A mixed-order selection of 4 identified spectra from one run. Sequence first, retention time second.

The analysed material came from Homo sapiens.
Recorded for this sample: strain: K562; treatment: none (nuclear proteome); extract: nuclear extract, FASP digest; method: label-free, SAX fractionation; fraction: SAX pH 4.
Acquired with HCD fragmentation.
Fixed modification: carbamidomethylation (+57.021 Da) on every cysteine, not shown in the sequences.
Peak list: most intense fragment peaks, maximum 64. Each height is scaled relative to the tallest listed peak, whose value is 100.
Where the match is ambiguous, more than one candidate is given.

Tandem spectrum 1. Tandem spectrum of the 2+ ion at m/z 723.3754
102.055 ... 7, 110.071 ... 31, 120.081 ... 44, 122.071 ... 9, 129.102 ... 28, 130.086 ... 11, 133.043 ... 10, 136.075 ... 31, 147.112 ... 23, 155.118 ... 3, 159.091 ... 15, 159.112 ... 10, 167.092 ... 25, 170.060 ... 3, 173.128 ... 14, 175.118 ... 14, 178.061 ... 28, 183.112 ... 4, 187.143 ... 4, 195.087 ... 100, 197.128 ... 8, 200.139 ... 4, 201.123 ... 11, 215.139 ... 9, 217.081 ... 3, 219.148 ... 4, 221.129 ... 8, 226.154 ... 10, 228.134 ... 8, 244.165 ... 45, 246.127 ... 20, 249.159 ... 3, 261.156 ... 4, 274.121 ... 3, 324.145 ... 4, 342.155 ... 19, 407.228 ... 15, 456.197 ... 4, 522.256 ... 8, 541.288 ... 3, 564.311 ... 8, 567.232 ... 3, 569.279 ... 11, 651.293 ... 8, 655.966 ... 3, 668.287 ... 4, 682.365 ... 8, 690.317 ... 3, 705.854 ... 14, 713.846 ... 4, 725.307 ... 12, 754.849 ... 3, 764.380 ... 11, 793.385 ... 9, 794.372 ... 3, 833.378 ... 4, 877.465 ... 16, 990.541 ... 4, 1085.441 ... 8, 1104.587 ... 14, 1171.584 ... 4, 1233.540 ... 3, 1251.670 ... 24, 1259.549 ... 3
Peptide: GHFNLLLEDYPK
Est. probability: 99%
Other candidates: none found
Annotation: 102.055 [imm. E], 110.071 [imm. H], 120.081 [imm. F], 129.102 [y(1)-H2O], 130.086 [y(1)-NH3], 136.075 [imm. Y], 147.112 [y(1)], 167.092 [a(2)], 195.087 [b(2)], 200.139 [int. NL-CO], 226.154 [y(2)-H2O], 228.134 [int. NL], 244.165 [y(2)], 324.145 [b(3)-H2O], 342.155 [b(3)], 407.228 [y(3)], 456.197 [b(4)], 522.256 [y(4)], 541.288 [a(5)], 569.279 [b(5)], 651.293 [y(5)], 682.365 [b(6)], 764.380 [y(6)], 877.465 [y(7)], 990.541 [y(8)], 1104.587 [y(9)], 1251.670 [y(10)]
RT (min): 92.4

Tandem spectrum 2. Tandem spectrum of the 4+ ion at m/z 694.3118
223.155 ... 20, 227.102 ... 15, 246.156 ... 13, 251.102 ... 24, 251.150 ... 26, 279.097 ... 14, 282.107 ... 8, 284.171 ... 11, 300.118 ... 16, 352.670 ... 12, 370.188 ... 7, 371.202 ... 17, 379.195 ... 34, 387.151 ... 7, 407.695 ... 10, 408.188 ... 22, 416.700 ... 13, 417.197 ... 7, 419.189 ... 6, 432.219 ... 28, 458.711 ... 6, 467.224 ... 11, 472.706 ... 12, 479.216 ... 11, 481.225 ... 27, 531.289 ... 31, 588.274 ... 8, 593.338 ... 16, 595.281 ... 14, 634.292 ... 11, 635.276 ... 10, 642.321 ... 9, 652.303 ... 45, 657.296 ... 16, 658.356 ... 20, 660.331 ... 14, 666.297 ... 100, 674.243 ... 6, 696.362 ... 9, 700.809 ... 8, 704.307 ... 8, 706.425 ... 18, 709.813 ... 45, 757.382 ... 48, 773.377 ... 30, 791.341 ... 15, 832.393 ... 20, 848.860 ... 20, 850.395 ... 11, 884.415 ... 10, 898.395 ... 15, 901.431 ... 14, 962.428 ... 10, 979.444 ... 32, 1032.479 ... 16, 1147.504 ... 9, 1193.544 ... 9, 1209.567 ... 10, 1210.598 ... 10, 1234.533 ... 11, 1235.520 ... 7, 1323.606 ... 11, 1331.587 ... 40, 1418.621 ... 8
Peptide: HITENGPTEVDYSPSDMQDSSLSHK
Est. probability: 99%
Other candidates: none found
Annotation: 223.155 [a(2)], 251.102 [int. YS], 251.150 [b(2)], 279.097 [int. DY], 282.107 [int. PSD-H2O], 284.171 [y(2)], 300.118 [int. PSD], 371.202 [y(3)], 387.151 [int. SPSD], 416.700 [b(8)-H2O 2+], 417.197 [b(8)-NH3 2+], 481.225 [b(9)-H2O 2+], 588.274 [b(11)-H2O 2+], 595.281 [b(5)], 634.292 [b(6)-H2O], 635.276 [b(6)-NH3], 652.303 [b(6)], 657.296 [y(12)-H2O 2+], 658.356 [y(6)], 666.297 [y(12) 2+], 674.243 [int. PSDMQD], 700.809 [y(13)-H2O 2+], 709.813 [y(13) 2+], 773.377 [y(7)], 791.341 [y(14) 2+], 832.393 [b(8)-H2O], 848.860 [y(15) 2+], 850.395 [b(8)], 884.415 [y(8)-NH3], 898.395 [y(16) 2+], 901.431 [y(8)], 962.428 [b(9)-NH3], 979.444 [b(9)], 1032.479 [y(9)], 1147.504 [y(10)], 1193.544 [b(11)], 1234.533 [y(11)], 1331.587 [y(12)], 1418.621 [y(13)]
Apparently also in the isolation window: ALASHIISEDGDNPEVGEAR, 3+, precursor 694.00. Ions: 246.156 [y(2)], 432.219 [y(4)], 531.289 [y(5)], 593.338 [b(6)], 660.331 [y(6)], 706.425 [b(7)], 757.382 [y(7)], 1209.567 [b(12)], 1323.606 [b(13)]
RT (min): 45.4

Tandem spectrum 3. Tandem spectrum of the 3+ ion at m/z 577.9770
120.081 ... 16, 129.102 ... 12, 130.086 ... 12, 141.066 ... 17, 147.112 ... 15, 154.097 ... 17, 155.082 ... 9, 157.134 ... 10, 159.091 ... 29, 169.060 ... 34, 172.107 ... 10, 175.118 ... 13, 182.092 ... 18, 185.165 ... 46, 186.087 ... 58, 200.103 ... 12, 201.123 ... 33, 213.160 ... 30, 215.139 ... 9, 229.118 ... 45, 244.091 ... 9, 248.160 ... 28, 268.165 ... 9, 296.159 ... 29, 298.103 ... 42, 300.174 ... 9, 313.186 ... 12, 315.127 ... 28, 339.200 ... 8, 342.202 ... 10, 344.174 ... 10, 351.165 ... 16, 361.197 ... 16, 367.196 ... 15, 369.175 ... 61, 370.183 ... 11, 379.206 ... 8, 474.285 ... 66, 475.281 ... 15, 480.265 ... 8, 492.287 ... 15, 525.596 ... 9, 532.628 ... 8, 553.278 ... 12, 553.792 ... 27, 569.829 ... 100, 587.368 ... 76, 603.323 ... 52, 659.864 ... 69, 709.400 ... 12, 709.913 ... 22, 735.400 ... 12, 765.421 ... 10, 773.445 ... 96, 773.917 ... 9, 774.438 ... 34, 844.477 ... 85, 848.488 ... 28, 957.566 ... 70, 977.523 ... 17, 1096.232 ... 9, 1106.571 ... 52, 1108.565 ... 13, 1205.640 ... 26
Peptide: ANEVIVEEIKDLMTK
Est. probability: 99%
Other candidates: none found
Annotation: 129.102 [y(1)-H2O], 130.086 [y(1)-NH3], 147.112 [y(1)], 169.060 [b(2)-NH3], 186.087 [b(2)], 248.160 [y(2)], 298.103 [b(3)-NH3], 315.127 [b(3)], 342.202 [int. EVI], 379.206 [y(3)], 480.265 [y(8)-H2O 2+], 492.287 [y(4)], 553.792 [y(9) 2+], 603.323 [y(10) 2+], 659.864 [y(11) 2+], 709.400 [y(12) 2+], 735.400 [y(6)], 765.421 [y(13)-NH3 2+], 773.917 [y(13) 2+], 848.488 [y(7)], 977.523 [y(8)], 1106.571 [y(9)], 1205.640 [y(10)]
Apparently also in the isolation window: QALAWLLWR, 2+, precursor 578.83. Ions: 175.118 [y(1)], 200.103 [b(2)], 313.186 [b(3)], 361.197 [y(2)], 587.368 [y(4)], 773.445 [y(5)], 844.477 [y(6)], 957.566 [y(7)]
RT (min): 178.2

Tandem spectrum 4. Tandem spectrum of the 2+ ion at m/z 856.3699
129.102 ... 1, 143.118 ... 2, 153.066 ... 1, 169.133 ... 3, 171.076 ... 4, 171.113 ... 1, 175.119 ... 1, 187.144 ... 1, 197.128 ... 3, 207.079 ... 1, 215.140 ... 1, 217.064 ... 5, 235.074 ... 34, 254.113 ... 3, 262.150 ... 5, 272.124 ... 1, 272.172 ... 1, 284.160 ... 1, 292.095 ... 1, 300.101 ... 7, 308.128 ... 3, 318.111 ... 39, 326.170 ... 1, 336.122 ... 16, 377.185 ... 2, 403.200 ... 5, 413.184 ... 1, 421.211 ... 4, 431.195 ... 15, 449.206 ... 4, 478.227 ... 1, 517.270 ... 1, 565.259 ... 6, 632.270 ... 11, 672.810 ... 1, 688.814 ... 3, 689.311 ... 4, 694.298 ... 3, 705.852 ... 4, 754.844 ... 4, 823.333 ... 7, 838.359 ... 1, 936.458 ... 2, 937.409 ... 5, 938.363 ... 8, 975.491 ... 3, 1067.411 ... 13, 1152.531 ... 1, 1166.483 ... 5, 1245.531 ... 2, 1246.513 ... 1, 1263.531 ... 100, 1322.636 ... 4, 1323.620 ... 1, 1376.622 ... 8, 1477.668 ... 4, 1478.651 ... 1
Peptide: M[+15.9949]STLPVEDEESSESR
Est. probability: 99%
Other candidates: none found
Annotation: 169.133 [int. PV-CO], 171.076 [b(2)-CH4SO], 175.119 [y(1)], 187.144 [int. TL-CO], 197.128 [int. PV], 207.079 [a(2)], 215.140 [int. TL], 217.064 [b(2)-H2O], 235.074 [b(2)], 262.150 [y(2)], 272.124 [b(3)-CH4SO], 308.128 [a(3)], 318.111 [b(3)-H2O], 326.170 [int. PVE], 336.122 [b(3)], 421.211 [a(4)], 431.195 [b(4)-H2O], 449.206 [b(4)], 478.227 [y(4)], 565.259 [y(5)], 632.270 [y(11) 2+], 688.814 [y(12) 2+], 689.311 [y(12) 2+ iso1], 694.298 [y(6)], 823.333 [y(7)], 938.363 [y(8)], 1067.411 [y(9)], 1166.483 [y(10)], 1245.531 [y(11)-H2O], 1246.513 [y(11)-NH3], 1263.531 [y(11)], 1376.622 [y(12)], 1477.668 [y(13)]
RT (min): 27.1